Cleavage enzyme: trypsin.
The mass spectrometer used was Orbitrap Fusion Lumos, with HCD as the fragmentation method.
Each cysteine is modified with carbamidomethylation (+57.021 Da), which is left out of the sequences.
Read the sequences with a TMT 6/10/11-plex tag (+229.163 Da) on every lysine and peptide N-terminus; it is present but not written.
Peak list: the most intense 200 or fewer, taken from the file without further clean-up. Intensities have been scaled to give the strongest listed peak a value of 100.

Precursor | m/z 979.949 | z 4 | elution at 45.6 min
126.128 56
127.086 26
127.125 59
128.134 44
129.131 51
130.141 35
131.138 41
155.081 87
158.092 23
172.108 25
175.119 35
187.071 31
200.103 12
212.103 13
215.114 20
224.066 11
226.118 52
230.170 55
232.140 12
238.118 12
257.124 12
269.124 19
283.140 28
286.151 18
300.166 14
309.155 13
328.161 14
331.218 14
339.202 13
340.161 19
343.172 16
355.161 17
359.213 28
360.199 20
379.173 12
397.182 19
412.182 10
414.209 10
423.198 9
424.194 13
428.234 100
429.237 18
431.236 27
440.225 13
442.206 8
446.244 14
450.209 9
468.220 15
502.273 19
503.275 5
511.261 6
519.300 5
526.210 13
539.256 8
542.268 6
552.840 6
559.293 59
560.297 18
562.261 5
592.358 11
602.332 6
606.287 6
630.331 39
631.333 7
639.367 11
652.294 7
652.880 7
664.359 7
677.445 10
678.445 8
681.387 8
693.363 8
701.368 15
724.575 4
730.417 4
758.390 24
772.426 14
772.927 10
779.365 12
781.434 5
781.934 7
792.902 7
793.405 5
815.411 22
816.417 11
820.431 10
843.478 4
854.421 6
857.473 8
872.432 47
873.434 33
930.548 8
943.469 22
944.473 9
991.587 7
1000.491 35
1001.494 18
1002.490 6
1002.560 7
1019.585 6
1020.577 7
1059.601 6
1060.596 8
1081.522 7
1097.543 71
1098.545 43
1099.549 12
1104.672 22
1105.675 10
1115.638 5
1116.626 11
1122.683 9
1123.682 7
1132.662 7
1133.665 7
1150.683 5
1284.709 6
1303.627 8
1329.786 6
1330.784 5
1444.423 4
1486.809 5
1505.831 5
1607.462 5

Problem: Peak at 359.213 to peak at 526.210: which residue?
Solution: Observed 166.997, residue mass 166.998, matched to serine (S) with phosphorylation.

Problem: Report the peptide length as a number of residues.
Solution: Number of residues: 40.

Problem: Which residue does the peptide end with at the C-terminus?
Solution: Arginine (R)

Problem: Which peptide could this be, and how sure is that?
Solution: ES[Phospho]PRPLQLPGAEGPAIS[Phospho]DGEEGGGEPGAGGGAAGAAGAGR
Assignment confidence: 99%

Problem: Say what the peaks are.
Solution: tag reporter = 126.128, int. PG-CO = 127.086, tag reporter = 127.125, tag reporter = 128.134, tag reporter = 129.131, tag reporter = 130.141, tag reporter = 131.138, int. PG = 155.081, y1-NH3 = 158.092, y1 = 175.119, int. EG = 187.071, int. GAA = 200.103, y2-NH3 = 215.114, int. PGA = 226.118, cleaved tag = 230.170, y2 = 232.140, int. GGAA = 257.124, int. PGAG = 283.140, y3-NH3 = 286.151, a1 = 331.218, int. PLQ = 339.202, int. PGAGG = 340.161, y4-NH3 = 343.172, int. PGAE = 355.161, b1 = 359.213, y4 = 360.199, int. PGAGGG = 397.182, int. PGAEG = 412.182, y5-NH3 = 414.209, b2-H3PO4 = 428.234, b2-H3PO4 iso1 = 429.237, y5 = 431.236, y6 = 502.273, y6 iso1 = 503.275, b2 = 526.210, y7-NH3 = 542.268, y7 = 559.293, y7 iso1 = 560.297, int. PRPLQ = 592.358, y8 = 630.331, y8 iso1 = 631.333, b4-H3PO4 = 681.387, y9 = 701.368, y10 = 758.390, b13-H3PO4 2+ = 772.426, b13-H3PO4 2+ iso1 = 772.927, b4 = 779.365, b12 2+ = 792.902, b12 2+ iso1 = 793.405, y11 = 815.411, y11 iso1 = 816.417, y12 = 872.432, y12 iso1 = 873.434, y13 = 943.469, y13 iso1 = 944.473, y14 = 1000.491, y14 iso1 = 1001.494, y14 iso2 = 1002.490, b7-H3PO4 = 1019.585, y15 = 1097.543, y15 iso1 = 1098.545, y15 iso2 = 1099.549, b8-H3PO4 = 1132.662, b8-H3PO4 iso1 = 1133.665, b12-H3PO4 = 1486.809

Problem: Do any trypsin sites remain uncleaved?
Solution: Missed cleavages: none.

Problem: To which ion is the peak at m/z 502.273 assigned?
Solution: Identity of m/z 502.273: y6 - the last 6 residues (AAGAGR), charge 1+.

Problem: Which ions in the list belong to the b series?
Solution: b1, b2, b4 and b12.

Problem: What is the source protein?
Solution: La-related protein 1 (LARP1, Q6PKG0), residues 74 to 113.